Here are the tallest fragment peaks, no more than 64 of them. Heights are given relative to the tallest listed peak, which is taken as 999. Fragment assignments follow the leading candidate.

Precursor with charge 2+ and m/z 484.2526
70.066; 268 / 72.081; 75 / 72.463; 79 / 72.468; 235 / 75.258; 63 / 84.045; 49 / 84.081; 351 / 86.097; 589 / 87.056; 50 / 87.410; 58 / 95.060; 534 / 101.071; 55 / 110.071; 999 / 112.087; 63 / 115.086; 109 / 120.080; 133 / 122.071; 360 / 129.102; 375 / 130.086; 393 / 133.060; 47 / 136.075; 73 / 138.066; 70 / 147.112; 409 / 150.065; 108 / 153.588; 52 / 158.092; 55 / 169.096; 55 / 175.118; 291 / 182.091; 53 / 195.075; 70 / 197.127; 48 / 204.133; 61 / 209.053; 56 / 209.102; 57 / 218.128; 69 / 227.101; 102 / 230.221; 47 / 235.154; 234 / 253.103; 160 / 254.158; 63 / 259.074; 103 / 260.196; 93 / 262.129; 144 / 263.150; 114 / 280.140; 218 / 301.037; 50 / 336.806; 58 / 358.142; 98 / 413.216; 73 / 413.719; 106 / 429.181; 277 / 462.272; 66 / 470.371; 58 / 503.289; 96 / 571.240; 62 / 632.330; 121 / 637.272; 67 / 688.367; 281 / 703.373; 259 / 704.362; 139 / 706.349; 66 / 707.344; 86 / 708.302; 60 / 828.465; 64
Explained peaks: 147.11 -> y1 +K, 260.20 -> y2 +I, 462.27 -> y4 +MA, 688.37 -> y6 +PE, 413.22 -> y7(2+) +H, 280.14 -> b3 +AAH, 637.27 -> b6 +PEM, 129.10 -> y1-H2O, 130.09 -> y1-NH3, 262.13 -> b3-H2O, 115.09 -> a2, 358.14 -> int PEM, 429.18 -> int PEMA, 70.07 -> imm P, 84.05 -> imm E-H2O, 84.08 -> imm K-NH3, 86.10 -> imm L/I, 110.07 -> imm H
Interpretation: AAHPEMAIK - 99%
Mods: none
Molecular formula: C42H70N12O12S
Error: -5.2 ppm
Bond coverage: 6 of 8
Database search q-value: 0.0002
Protein: Uncharacterized protein (NITMOv2_4861, A0A0K2GK44)
Location: 143-151

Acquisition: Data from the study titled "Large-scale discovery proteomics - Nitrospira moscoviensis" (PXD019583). Species: Nitrospira moscoviensis. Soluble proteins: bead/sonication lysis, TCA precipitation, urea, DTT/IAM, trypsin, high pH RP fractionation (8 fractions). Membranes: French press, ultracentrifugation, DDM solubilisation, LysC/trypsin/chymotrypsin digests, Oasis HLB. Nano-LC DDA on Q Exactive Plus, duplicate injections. Conditions of this sample: run type: fraction series; strain: M-1; genome: NZ_CP011801.1; material: cells; medium: NOB mineral salts medium with nitrite; setting: membrane bioreactor, steady state; extract: soluble protein fraction, high pH reversed-phase fractionated; fraction: high pH fraction 2. The digesting enzyme was trypsin.